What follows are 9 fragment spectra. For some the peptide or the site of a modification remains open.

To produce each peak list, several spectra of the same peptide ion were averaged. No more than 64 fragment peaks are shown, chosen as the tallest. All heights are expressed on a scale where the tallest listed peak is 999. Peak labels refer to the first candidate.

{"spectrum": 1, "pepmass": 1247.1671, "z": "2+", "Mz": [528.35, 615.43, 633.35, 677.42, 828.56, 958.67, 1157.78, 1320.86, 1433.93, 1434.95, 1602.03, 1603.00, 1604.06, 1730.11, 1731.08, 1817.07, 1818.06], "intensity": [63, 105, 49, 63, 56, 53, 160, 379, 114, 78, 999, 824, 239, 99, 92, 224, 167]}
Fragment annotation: 1602.03: y15 | 1603.00: y15 M+1 | 1320.86: y12 | 1817.07: y17 | 1818.06: y17 M+1 | 1157.78: y11 | 1433.93: y13 | 615.43: y5 | 1730.11: y16 | 1731.08: y16 M+1 | 1434.95: y13 M+1 | 677.42: b6
Rank 1: LDSTM[+15.9949]ISQPAIYVTSLAAVEVLR (0.90)
Mods: oxidation on M5
Chemical formula: C110H185N27O36S
Cleavages seen: 7 of 22

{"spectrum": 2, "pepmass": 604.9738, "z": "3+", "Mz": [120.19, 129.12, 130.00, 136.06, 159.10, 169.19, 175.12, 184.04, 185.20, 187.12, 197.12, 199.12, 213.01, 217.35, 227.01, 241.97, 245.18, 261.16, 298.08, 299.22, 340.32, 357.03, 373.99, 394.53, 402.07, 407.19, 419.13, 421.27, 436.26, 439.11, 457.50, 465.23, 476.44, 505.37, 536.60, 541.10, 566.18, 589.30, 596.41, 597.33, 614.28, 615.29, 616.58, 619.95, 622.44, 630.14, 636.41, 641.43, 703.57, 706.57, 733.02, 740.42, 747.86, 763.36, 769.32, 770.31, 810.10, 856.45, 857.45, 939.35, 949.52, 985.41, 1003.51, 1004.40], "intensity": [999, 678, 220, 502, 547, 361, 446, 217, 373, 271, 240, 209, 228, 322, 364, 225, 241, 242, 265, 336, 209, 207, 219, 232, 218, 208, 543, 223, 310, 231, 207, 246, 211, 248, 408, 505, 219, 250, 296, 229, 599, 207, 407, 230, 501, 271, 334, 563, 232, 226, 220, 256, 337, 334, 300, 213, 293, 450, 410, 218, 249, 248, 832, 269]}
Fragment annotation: 120.19: imm(F) | 1003.51: y7 | 614.28: b6 | 159.10: imm(W) | 622.44: y4 | 856.45: y6 | 175.12: y1 | 299.22: b3 | 763.36: b13++ | 436.26: y3 | 769.32: y5 | 596.41: b11++ or b6-H2O | 1004.40: y7 M+1 | 615.29: b6 M+1
Rank 1: QGLISDPVFSFWFNR (0.99)
Mods: none
Chemical formula: C87H121N21O22
Cleavages seen: 9 of 14

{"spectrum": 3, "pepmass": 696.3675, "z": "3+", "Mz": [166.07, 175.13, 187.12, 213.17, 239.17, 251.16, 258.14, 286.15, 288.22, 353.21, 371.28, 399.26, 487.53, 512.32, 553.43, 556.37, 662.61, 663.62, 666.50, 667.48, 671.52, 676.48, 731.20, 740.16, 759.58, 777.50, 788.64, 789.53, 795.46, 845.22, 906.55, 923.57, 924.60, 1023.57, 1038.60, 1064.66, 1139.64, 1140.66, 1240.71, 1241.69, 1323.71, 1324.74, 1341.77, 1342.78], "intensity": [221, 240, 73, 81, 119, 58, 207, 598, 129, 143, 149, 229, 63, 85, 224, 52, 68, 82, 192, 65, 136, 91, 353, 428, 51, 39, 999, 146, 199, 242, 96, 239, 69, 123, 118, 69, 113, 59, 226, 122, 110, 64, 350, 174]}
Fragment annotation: 788.64: y13++ | 286.15: b3 | 740.16: y12++ | 731.20: y12-H2O++ | 1341.77: y11 | 845.22: y14++ | 175.13: y1 | 923.57: y7 | 399.26: b4 | 1240.71: y10 | 553.43: y4 | 258.14: a3 | 795.46: y6 | 666.50: y5 | 1342.78: y11 M+1 | 371.28: a4 | 671.52: y11++ | 288.22: y2 | 1241.69: y10 M+1 | 1038.60: y8 | 1139.64: y9 | 1323.71: y11-H2O | 906.55: y7-NH3 | 512.32: b5 | 213.17: y3++ | 924.60: y7 M+1 | 662.61: y11-H2O++ | 667.48: y5 M+1 | 1140.66: y9 M+1 | 777.50: y6-H2O
Rank 1: N[+0.9840]GLLLPHTTTDQELQHLR (0.99)
Mods: deamidation on N1
Chemical formula: C90H147N27O30
Cleavages seen: 15 of 17

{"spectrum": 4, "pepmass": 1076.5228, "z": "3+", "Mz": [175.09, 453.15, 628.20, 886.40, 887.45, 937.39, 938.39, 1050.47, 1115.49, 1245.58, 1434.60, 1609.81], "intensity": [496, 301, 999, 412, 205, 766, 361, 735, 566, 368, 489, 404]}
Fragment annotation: 628.20: b5 | 937.39: b8 | 1050.47: b9 | 175.09: y1 | 1434.60: b26++ | 886.40: y8 | 1609.81: b14 | 1245.58: y11 | 938.39: b8 M+1 | 453.15: a4 | 887.45: y8 M+1
Rank 1: LDDHFPLVIWQTGSGTQSNMNANEVIANR (0.90)
Mods: none
Chemical formula: C139H215N41O46S
Cleavages seen: 8 of 28

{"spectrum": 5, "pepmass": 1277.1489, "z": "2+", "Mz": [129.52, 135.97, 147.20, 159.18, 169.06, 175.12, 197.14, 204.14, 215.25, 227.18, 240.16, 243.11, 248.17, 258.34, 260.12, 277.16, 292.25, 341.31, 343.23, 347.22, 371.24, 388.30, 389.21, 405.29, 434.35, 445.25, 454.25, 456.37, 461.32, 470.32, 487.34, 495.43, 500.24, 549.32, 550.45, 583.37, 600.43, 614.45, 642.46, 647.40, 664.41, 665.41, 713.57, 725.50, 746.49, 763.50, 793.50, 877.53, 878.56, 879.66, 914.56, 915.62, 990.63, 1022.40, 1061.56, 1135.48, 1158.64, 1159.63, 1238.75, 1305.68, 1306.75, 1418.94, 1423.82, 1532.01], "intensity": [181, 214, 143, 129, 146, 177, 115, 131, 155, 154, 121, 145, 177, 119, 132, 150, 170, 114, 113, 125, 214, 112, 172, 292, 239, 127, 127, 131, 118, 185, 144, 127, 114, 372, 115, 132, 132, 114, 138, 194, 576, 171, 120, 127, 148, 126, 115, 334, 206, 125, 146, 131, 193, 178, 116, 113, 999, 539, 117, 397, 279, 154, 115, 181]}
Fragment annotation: 1158.64: y11 | 664.41: y6 or b5 | 1159.63: y11 M+1 | 1305.68: y12 | 549.32: y5 | 877.53: y8 | 405.29: b3 | 1306.75: y12 M+1 | 434.35: y4 | 878.56: y8 M+1 | 647.40: b5-NH3 or y6-NH3 | 990.63: y9 | 1532.01: y14 | 1022.40: b9 | 248.17: y2 | 1418.94: y13 | 277.16: b2 | 746.49: y7-NH3 | 147.20: y1 | 763.50: y7 | 347.22: y3 | 1061.56: y10 | 550.45: y5 M+1 | 793.50: b6 | 1135.48: b10 | 388.30: b3-NH3
Rank 1: LYQMQETGALLFPAINVN[+0.9840]DSVTK (0.98)
Mods: deamidation on N18
Chemical formula: C114H181N27O37S
Cleavages seen: 16 of 22

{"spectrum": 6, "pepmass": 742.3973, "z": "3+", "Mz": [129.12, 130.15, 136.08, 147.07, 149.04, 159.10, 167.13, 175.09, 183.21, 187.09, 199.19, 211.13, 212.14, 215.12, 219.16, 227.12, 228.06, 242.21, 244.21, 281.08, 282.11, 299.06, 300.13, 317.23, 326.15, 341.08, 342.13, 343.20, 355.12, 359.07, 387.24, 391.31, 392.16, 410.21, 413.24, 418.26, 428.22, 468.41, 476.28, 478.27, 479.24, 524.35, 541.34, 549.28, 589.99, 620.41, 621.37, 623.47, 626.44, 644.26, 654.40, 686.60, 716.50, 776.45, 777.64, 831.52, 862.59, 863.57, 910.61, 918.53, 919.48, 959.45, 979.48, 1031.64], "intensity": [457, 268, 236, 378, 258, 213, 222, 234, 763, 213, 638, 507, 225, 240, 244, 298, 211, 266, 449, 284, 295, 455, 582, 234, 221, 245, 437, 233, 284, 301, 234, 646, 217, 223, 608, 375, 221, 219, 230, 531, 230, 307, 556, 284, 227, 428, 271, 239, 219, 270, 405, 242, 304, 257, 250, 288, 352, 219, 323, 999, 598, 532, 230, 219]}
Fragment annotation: 918.53: y9 | 199.19: a2 | 413.24: b4 | 919.48: y9 M+1 | 129.12: y1-H2O | 342.13: b3 | 654.40: b6 or b13++ | 147.07: y1 | 418.26: y4 | 716.50: y7 | 227.12: b2 | 831.52: y8 | 242.21: y2-H2O | 317.23: y3 | 979.48: b10 | 626.44: a6 | 1031.64: y10 | 159.10: y3++
Rank 1: LIDALQPGGNTNISDGLQTGLK (0.98)
Mods: none
Chemical formula: C95H161N27O34
Cleavages seen: 11 of 21

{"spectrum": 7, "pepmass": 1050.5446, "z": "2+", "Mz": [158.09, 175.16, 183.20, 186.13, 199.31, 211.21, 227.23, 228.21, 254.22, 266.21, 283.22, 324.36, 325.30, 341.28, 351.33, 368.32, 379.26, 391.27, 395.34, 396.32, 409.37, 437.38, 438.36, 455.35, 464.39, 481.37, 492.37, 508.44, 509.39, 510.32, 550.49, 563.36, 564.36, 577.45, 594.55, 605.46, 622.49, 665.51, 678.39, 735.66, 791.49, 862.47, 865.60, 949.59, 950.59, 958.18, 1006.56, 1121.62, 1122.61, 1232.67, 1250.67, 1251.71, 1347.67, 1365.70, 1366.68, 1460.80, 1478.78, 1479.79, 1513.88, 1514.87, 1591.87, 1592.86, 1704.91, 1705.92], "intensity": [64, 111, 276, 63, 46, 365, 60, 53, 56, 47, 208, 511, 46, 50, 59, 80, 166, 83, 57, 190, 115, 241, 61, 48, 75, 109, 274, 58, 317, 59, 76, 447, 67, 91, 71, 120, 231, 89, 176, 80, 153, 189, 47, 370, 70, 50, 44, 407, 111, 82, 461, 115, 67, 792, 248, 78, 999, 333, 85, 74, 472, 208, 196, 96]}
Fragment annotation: 1478.78: y14 | 1365.70: y13 | 1591.87: y15 | 1250.67: y12 | 563.36: y5 | 1121.62: y11 | 949.59: y9 | 1479.79: y14 M+1 | 509.39: b5 | 492.37: b5-NH3 or y4 | 1366.68: y13 M+1 | 622.49: b6 | 283.22: b3 | 1592.86: y15 M+1 | 1704.91: y16 | 396.32: b4 | 862.47: y8 | 678.39: y6 | 379.26: b4-NH3 | 791.49: y7 | 605.46: b6-NH3 | 1251.71: y12 M+1 | 175.16: y1 | 1122.61: y11 M+1 | 481.37: a5 | 1705.92: y16 M+1 | 391.27: y3 | 1232.67: y12-H2O | 368.32: a4 | 735.66: b7 | 1460.80: y14-H2O | 594.55: a6 | 950.59: y9 M+1 | 564.36: y5 M+1 | 1347.67: y13-H2O | 186.13: b2 | 510.32: b5 M+1 | 958.18: y18++ | 266.21: b3-NH3
Rank 1: NAPILILDEATSALDATSER (0.99)
Mods: none
Chemical formula: C89H150N24O34
Cleavages seen: 15 of 19

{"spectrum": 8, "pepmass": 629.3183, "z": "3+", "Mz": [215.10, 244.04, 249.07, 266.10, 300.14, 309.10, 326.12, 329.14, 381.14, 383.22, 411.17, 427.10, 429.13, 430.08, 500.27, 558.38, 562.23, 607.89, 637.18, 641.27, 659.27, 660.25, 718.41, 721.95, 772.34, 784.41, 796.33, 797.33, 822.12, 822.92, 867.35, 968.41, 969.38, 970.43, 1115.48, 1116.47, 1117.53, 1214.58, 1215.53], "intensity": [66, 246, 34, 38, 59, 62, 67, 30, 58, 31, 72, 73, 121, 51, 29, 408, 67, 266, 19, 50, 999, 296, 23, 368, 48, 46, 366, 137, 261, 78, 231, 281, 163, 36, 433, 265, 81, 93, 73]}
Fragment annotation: 659.27: y6 | 1115.48: y10 | 558.38: y10++ | 721.95: y13++ | 796.33: y7 | 660.25: y6 M+1 | 968.41: y9 | 607.89: y11++ | 1116.47: y10 M+1 | 822.12: y15++ | 244.04: b2 | 867.35: y8 | 969.38: y9 M+1 | 797.33: y7 M+1 | 1214.58: y11 | 427.10: b4-NH3 | 1215.53: y11 M+1 | 562.23: y5 | 641.27: y6-H2O
Rank 1: NQ[+0.9840]TVDLVFTAHPTQSAR (0.75); N[+0.9840]QTVDLVFTAHPTQSAR (0.25)
Protein's organism: Zea mays

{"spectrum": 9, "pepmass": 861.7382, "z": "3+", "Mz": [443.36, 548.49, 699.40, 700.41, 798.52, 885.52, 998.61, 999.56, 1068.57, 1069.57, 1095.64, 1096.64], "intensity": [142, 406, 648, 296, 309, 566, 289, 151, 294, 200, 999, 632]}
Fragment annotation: 1095.64: y10 | 699.40: y6 | 1096.64: y10 M+1 | 885.52: y8 | 548.49: y10++ | 798.52: y7 | 700.41: y6 M+1 | 1068.57: b11 | 998.61: y9 | 1069.57: b11 M+1 | 999.56: y9 M+1 | 443.36: y8++
Rank 1: LPDGVSLEEGAMC[+57.0215]EPLSVGVHAC[+57.0215]R (0.90)
Mods: carbamidomethylation on C13 and carbamidomethylation on C23
Chemical formula: C107H175N31O37S3
Cleavages seen: 6 of 23

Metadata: Organism of origin: Zea mays. Fragmentation method: HCD. MS2 resolution: low (0.5 m/z tolerance).